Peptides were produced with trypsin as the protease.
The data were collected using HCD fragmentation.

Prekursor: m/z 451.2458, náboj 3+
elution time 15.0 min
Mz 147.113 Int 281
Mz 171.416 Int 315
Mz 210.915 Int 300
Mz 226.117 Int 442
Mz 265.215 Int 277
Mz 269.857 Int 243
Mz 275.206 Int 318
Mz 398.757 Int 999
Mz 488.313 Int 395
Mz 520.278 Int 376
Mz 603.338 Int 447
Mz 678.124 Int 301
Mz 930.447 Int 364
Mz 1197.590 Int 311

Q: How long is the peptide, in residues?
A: Residues: 11.

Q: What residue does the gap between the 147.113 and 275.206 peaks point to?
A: The gap amounts to 128.093; the matching residue is lysine (K) at residue mass 128.095.

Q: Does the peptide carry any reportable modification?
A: Nope.

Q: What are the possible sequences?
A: KYIDTQDVNKK
Confidence in the match: 99%
Other possibilities: none

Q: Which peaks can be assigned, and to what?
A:
147.113 → y1
275.206 → y2
488.313 → y4
603.338 → y5
520.278 → b4
930.447 → y8-NH3